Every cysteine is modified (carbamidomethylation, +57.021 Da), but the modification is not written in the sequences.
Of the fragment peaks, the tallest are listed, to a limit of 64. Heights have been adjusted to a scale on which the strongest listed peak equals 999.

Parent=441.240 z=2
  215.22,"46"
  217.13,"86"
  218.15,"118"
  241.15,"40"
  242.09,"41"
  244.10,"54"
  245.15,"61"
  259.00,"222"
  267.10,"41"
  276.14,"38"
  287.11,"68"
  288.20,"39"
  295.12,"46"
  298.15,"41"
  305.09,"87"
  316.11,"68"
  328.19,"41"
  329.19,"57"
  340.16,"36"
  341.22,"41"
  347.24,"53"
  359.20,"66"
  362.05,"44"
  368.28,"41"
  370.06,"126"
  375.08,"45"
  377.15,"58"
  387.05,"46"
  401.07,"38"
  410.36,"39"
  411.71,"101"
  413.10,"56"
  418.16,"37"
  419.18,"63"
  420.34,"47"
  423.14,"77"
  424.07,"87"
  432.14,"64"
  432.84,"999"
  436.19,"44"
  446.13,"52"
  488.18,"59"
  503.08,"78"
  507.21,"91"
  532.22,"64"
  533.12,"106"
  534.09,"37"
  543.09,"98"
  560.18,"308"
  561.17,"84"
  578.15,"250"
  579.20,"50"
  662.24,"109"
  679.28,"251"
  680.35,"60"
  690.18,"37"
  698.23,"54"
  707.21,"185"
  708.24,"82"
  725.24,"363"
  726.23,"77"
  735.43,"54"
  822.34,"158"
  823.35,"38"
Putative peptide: RFAAGGFR
Assignment confidence: 99%
Mods: none
Chemical formula: C40H60N14O9
Theoretical neutral mass: 880.4668 Da
Bond coverage: 7 of 7
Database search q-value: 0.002
Protein's organism: Bacillus subtilis
Measured neutral mass: 880.465 Da
Stretches of unproven order: none
Annotated peaks:
276.14: a(2)
287.11: b(2)-17
305.09: y(2)-17
362.05: y(3)-17
375.08: b(3)
436.19: y(4)
446.13: b(4)
503.08: b(5)
507.21: y(5)
532.22: a(6)
543.09: b(6)-17
560.18: b(6)
578.15: y(6)
579.20: y(6)+i
679.28: a(7)
690.18: b(7)-17
707.21: b(7)
725.24: y(7)
726.23: y(7)+i

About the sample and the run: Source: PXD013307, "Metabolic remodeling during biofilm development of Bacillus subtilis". Species: Bacillus subtilis subsp. subtilis NCIB 3610 = ATCC 6051 = DSM 10. Conditions of this sample: strain: NCIB 3610; material: pellicle biofilm cells; time: 32 h. The digest was prepared with trypsin. Fragmentation = HCD. Fragment masses are of low resolution, good to about 0.5 m/z.